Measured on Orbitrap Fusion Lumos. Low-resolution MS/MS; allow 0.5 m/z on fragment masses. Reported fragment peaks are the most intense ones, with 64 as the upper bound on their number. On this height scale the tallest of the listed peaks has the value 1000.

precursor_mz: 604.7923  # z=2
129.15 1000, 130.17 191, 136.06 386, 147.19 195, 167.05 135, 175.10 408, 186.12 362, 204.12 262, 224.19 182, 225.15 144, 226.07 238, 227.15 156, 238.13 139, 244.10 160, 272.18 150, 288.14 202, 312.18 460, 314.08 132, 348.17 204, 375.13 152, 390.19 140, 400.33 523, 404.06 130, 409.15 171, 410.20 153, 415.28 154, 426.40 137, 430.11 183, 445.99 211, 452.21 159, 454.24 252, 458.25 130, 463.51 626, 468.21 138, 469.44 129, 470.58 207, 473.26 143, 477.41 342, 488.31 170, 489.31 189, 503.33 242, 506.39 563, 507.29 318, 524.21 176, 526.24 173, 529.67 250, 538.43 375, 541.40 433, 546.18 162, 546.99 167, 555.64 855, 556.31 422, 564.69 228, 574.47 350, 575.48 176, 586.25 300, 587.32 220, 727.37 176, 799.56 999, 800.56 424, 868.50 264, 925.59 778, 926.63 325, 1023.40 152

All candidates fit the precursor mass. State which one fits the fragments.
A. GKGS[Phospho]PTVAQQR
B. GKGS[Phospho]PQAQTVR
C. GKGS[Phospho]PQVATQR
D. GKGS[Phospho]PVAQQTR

Answer: B
b and y ions that find a matching peak: 7 for A, 12 for B, 10 for C and 8 for D.

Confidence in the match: 99%
Labelled peaks: y_1 at 175.10, y_3 at 375.13, y_4 at 503.33, y_5 at 574.47, y_7 at 799.56, y_7(2+) at 400.33, y_9 at 1023.40, b_2 at 186.12, y_8-H3PO4 at 868.50, y_9-H3PO4 at 925.59, y_9-H3PO4(2+) at 463.51, b_3-NH3 at 226.07, b_4-H3PO4 at 312.18, b_5-H2O at 489.31, prec-H3PO4(2+) at 555.64, y_5 13C at 575.48, y_7 13C at 800.56, y_9-H3PO4 13C at 926.63